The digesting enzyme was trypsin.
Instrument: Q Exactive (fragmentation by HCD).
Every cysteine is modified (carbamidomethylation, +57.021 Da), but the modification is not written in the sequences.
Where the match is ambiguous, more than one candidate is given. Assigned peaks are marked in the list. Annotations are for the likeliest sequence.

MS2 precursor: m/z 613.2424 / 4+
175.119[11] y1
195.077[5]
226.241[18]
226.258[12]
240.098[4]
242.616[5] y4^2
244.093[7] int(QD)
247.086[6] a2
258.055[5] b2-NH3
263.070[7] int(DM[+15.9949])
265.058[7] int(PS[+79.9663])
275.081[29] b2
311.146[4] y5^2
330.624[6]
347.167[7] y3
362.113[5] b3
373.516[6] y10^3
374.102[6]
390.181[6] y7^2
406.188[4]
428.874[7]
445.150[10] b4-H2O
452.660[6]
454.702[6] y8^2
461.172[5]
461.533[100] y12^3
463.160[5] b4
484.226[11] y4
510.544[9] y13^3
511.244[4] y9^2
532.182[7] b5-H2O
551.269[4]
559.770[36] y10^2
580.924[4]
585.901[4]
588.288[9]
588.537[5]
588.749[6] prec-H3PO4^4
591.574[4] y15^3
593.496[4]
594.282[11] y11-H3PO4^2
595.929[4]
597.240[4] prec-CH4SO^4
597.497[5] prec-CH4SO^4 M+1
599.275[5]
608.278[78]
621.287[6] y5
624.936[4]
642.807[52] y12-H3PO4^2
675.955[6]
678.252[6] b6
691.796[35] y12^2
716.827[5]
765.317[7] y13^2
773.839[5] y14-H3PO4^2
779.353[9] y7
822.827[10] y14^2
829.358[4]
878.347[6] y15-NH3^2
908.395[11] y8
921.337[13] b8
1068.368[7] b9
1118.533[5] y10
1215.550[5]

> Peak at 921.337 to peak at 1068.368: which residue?
For a gap of 147.031, the match is methionine (M) with oxidation, with residue mass 147.035.

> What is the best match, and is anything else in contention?
NCSTSQQDM[+15.9949]PS[+79.9663]PIESAHHGDR
Reliability: 0.99

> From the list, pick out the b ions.
b2, b3, b4, b6, b8 and b9.

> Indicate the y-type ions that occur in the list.
y1, y3, y4, y5, y7, y8, y9, y10, y12, y13, y14 and y15.

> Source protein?
Homeobox-DDT domain protein RLT1 (RLT1, F4HY56), residues 311 to 331; the same sequence is also encoded elsewhere (other genes: 3).

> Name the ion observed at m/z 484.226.
m/z 484.226 = y4; the last 4 residues (HGDR), charge 1+.